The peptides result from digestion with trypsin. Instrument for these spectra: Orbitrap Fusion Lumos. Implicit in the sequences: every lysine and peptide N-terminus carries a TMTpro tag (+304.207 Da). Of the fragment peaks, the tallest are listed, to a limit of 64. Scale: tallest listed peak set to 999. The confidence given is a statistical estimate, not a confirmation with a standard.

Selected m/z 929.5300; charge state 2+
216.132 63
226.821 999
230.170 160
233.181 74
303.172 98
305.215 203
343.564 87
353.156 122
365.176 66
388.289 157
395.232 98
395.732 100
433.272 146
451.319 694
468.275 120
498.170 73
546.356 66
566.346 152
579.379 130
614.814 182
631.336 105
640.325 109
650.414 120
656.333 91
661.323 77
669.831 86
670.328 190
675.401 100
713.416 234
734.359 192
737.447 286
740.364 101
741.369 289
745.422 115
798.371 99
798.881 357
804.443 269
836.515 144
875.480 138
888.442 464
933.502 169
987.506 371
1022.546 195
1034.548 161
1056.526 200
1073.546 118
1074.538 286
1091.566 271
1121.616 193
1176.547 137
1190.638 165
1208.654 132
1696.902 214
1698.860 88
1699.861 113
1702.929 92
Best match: QLEEAFVSAQK (firm, 99%)
Elemental formula: C71[13C]14H138N16[15N]4O25; Calculated mass: 1857.0493 Da; Matched intensity: 29%; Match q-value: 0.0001
Peak labels:
whole tag 305.215
b1 433.272
y1 451.319
b2 546.356
y2 579.379
y3 650.414
b3 675.401
y4 737.447
b4 804.443
y5 836.515
b5 875.480
b6 1022.546
b7 1121.616
b8-H2O 1190.638
b8 1208.654
Probably co-isolated: DGYTFVSHQQEVGTGYFDK/3 at m/z 929.47, with y2 566.346, b3 640.325, y3 713.416, b4 741.369, b5 888.442, y5 933.502, b6 987.506, y6 1034.548, b7 1074.538, y7 1091.566